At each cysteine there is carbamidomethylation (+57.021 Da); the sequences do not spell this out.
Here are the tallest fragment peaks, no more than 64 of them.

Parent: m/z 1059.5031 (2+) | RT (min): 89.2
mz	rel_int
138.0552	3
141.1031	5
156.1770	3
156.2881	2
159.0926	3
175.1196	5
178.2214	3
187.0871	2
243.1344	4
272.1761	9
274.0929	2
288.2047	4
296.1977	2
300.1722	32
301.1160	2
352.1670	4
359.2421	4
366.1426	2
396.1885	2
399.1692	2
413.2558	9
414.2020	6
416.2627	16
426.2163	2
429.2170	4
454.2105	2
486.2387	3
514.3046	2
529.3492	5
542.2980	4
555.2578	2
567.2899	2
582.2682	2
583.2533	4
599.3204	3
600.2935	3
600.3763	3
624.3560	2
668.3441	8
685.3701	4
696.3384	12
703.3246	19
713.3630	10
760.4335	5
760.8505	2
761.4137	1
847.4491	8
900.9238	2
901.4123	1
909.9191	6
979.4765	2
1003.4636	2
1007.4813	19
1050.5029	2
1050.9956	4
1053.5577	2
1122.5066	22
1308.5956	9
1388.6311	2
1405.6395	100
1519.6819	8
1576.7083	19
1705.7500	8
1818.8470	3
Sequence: LWLEGNPWDCSCALGALR (prob. 99%)
Share of listed intensity explained: 84%; Bond coverage: 14 of 17; Order not shown by the fragments: L1-W2, S11-A13
Fragment matches: 175.1196: y1; 288.2047: y2; 359.2421: y3; 416.2627: y4; 529.3492: y5; 847.4491: y8; 1007.4813: y9; 1122.5066: y10; 1308.5956: y11; 1405.6395: y12; 703.3246: y12 2+; 1519.6819: y13; 1576.7083: y14; 1705.7500: y15; 1818.8470: y16; 909.9191: y16 2+; 300.1722: b2; 413.2558: b3; 542.2980: b4; 599.3204: b5; 713.3630: b6; 901.4123: y16-NH3 2+; 696.3384: b6-NH3; 979.4765: b8-NH3; 272.1761: a2; 514.3046: a4; 685.3701: a6; 1050.5029: p-H2O 2+; 1050.9956: p-NH3 2+; 243.1344: internal LE; 301.1160: internal EGN; 399.1692: internal PWD; 414.2020: internal LEGN; 429.2170: internal WLE; 486.2387: internal WLEG; 159.0926: imm W

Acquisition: Proteolysis: trypsin. Precursors were fragmented using HCD; instrument: Orbitrap Fusion Lumos.